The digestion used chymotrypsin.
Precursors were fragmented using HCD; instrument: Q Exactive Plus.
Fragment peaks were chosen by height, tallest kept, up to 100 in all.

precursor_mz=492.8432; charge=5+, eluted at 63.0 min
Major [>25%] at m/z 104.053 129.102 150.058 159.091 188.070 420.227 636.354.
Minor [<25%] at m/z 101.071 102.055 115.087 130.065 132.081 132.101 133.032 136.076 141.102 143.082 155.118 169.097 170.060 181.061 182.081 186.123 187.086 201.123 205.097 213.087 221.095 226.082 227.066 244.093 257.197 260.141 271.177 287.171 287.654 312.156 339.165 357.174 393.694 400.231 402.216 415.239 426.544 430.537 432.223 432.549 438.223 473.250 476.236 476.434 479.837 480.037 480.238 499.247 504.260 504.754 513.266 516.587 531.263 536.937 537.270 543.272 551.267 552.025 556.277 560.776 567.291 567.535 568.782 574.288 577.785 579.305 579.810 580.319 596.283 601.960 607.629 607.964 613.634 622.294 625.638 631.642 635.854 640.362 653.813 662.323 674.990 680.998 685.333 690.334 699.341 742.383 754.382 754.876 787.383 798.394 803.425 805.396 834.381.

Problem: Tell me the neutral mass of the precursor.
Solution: A neutral mass of 2459.180 Da follows from (m/z − 1.00728) × 5.

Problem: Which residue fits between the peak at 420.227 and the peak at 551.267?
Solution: The residue mass of methionine (M) is 131.040, which matches the gap of 131.040.

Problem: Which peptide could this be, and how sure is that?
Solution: QDIKKPAEDEWGKTPDAMKAAM
Confidence in the match: 0.99

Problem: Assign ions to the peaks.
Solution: 159.091 (immonium W), 150.058 (y(1)), 104.053 (immonium M), 420.227 (y(4)), 551.267 (y(5)), 504.754 (b(9)-NH3++), 568.782 (b(10)-H2O++), 560.776 (y(11)++), 504.260 (b(9)-H2O++), 244.093 (b(2)), 834.381 (y(8)), 226.082 (b(2)-H2O), 402.216 (y(4)-H2O), 102.055 (immonium E), 473.250 (int(WGKT)), 754.876 (b(13)-NH3++), 287.171 (int(GKT)), 805.396 (b(14)-NH3++), 513.266 (b(9)++), 357.174 (b(3)), 680.998 (b(18)+++), 227.066 (b(2)-NH3), 577.785 (b(10)++), 690.334 (b(12)-H2O++), 101.071 (a(1)), 754.382 (b(13)-H2O++), 699.341 (b(12)++), 271.177 (int(KAA)), 339.165 (b(3)-H2O), 613.634 (b(16)+++), 653.813 (y(12)++), 221.095 (y(2))

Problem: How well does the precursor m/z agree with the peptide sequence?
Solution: With a calculated m/z of 492.8438, the error comes to -1.2 ppm.

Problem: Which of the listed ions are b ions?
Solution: b2, b3, b9, b10, b12, b16 and b18.

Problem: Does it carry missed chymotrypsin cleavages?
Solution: No cut occurred after W11, so the count is 1.

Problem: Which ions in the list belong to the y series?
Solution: y1, y2, y4, y5, y8, y11 and y12.